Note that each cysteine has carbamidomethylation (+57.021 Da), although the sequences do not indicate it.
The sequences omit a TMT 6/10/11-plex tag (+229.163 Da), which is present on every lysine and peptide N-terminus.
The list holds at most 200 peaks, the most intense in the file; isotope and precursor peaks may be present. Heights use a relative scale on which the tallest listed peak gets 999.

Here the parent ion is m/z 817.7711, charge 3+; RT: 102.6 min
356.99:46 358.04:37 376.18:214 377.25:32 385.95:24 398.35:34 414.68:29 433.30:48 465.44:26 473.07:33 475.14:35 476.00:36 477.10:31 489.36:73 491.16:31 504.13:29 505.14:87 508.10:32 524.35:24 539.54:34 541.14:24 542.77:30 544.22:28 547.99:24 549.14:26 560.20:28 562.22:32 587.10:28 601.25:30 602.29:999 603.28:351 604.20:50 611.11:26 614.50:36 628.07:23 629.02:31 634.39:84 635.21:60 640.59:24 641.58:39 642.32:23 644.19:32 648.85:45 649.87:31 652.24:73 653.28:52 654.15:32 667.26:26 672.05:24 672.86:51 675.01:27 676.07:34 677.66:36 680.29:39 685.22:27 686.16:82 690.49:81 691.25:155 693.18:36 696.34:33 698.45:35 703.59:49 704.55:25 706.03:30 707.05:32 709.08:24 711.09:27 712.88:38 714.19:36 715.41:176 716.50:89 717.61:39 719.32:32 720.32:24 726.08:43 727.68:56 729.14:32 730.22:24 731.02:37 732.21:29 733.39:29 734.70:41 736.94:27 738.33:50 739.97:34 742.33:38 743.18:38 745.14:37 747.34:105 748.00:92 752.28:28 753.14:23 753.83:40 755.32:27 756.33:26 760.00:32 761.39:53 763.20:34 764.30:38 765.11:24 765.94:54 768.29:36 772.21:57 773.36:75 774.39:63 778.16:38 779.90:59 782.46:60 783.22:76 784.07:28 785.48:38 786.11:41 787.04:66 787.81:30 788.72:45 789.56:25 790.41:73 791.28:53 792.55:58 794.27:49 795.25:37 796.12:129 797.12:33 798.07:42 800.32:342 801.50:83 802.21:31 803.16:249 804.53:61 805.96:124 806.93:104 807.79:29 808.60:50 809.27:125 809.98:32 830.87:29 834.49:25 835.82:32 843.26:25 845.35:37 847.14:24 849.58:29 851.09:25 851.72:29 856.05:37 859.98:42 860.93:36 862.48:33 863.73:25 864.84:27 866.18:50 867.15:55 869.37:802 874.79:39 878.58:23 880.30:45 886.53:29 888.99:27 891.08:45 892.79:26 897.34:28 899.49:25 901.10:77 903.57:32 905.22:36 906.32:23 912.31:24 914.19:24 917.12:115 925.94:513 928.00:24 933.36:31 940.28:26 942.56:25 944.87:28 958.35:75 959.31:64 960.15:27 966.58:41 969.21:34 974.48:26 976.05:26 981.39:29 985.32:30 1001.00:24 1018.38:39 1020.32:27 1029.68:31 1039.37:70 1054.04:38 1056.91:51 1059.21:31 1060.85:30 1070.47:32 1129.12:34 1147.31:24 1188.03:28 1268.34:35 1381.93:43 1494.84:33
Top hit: CEMLFEDLLLNEIPEK - 99%
Modified residues: only the fixed ones | Precursor error: +2.9 ppm | Backbone bonds with an ion: 8 of 15 | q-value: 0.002 | From protein: Protein odr-4 homolog (ODR4, Q5SWX8) | Residues: 317-332 | Protein's organism: Homo sapiens | Measured neutral mass: 2450.291 Da
Matched peaks:
- 602.29: y3
- 869.37: b12++
- 925.94: b13++
- 603.28: y3 iso1
- 376.18: y1
- 715.41: y4
- 691.25: b9++
- 747.34: b10++
- 716.50: y4 iso1
- 505.14: y2
- 634.39: b8++
- 1039.37: b6
- 377.25: y1 iso1

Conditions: Biological source: Homo sapiens. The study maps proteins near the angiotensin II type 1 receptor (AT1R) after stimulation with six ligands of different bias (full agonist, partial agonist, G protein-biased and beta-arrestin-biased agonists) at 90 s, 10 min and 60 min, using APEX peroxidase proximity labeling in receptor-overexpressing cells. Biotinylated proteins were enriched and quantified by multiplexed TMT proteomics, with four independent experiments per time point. Conditions of this sample: material: cells (streptavidin-enriched proximity-labeled proteins); genotype: doxycycline-inducible AT1R-APEX overexpression; extract: biotin-streptavidin enrichment; method: TMT multiplexed labeling, Orbitrap. The digest was prepared with trypsin. Fragmentation technique: CID. Low-resolution MS/MS; allow 0.5 m/z on fragment masses.